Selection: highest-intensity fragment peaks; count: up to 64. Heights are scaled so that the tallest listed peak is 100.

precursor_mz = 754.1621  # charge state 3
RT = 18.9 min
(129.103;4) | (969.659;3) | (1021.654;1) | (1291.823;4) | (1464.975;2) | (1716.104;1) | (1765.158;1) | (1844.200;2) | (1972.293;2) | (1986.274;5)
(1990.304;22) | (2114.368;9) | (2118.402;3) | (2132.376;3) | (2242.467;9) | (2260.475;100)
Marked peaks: 969.659 [y9], 1464.975 [y14], 1765.158 [y17], 1990.304 [y19], 2118.402 [y20], 1021.654 [b10], 1291.823 [b13], 1716.104 [b17], 1986.274 [b20], 2114.368 [b21], 129.103 [y1-H2O], 1972.293 [y19-H2O], 2260.475 [parent]
Ranked matches:
- AAKPKTAKPKAAKPKKAAAKKK 90%
Elemental formula: C103H190N32O24 | Calculated monoisotopic mass: 2259.4631 Da | Bonds covered: 9 of 21 | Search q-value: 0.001 | Protein: Histone H1.4 (H1-4, P10412) | Protein positions: 198-219 | Stretches of unproven order: P4-K5, T6-K8, P9-K10, A11-K13, P14-A17, A18-K20

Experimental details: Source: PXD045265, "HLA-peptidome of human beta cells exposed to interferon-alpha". Source species: Homo sapiens. Sample conditions: strain: ECN90 beta-cell line; material: pancreatic beta cells; treatment: interferon-alpha; fraction: odd HPLC fractions pool. Protease digestion: not performed. The experiment used Q Exactive HF as its mass spectrometer.